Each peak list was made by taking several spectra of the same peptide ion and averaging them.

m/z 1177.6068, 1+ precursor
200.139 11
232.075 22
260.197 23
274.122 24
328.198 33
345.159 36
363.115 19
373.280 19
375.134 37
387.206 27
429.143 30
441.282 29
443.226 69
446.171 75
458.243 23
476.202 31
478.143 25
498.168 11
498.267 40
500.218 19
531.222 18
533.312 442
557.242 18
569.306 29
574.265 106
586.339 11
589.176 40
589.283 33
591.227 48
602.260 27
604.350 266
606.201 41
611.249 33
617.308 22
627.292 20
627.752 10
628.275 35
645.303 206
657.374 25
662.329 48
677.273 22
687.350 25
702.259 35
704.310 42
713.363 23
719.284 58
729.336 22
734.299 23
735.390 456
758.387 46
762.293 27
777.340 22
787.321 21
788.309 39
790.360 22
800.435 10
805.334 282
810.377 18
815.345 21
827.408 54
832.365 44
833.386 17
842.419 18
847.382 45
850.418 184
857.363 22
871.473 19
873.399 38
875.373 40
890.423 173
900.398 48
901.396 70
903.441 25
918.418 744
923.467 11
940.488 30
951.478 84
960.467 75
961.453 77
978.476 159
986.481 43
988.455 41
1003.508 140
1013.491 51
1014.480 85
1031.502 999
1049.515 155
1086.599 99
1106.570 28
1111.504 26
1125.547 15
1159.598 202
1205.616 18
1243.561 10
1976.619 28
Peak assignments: 1031.502 = b9+, 918.418 = b8+, 735.390 = y6+, 533.312 = y4+, 805.334 = b7+, 604.350 = y5+, 645.303 = b6+, 1159.598 = p-H2O+, 850.418 = y7+, 890.423 = a8+, 978.476 = y8+, 1003.508 = a9+, 574.265 = b5+, 1014.480 = b9-NH3+, 961.453 = y8-NH3+, 960.467 = y8-H2O+, 446.171 = internal-QDMA, 901.396 = b8-NH3+, 443.226 = b4+, 1013.491 = b9-H2O+, 788.309 = b7-NH3+, 375.134 = internal-QDM, 345.159 = internal-AC[Carbamidomethyl]L, 628.275 = b6-NH3+, 328.198 = b3+, 476.202 = internal-MAC[Carbamidomethyl]L, 1106.570 = y9+, 387.206 = internal-C[Carbamidomethyl]LL, 478.143 = internal-DMAC[Carbamidomethyl], 274.122 = internal-C[Carbamidomethyl]L, 458.243 = internal-AC[Carbamidomethyl]LL, 260.197 = y2+, 232.075 = internal-AC[Carbamidomethyl], 777.340 = a7+, 617.308 = a6+, 787.321 = b7-H2O+, 627.292 = b6-H2O+, 363.115 = internal-MAC[Carbamidomethyl], 373.280 = y3+, 557.242 = b5-NH3+, 833.386 = y7-NH3+, 200.139 = b2+
Candidate sequences: {"AKQDMAC[Carbamidomethyl]LLK": "almost certain"}
PTMs: carbamidomethylation on C7; Chemical formula: C49H88N14O15S2; Explained intensity: 75%; Residues the ladder does not order: none

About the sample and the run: Taxonomy: Homo sapiens. Method used for fragmentation: HCD.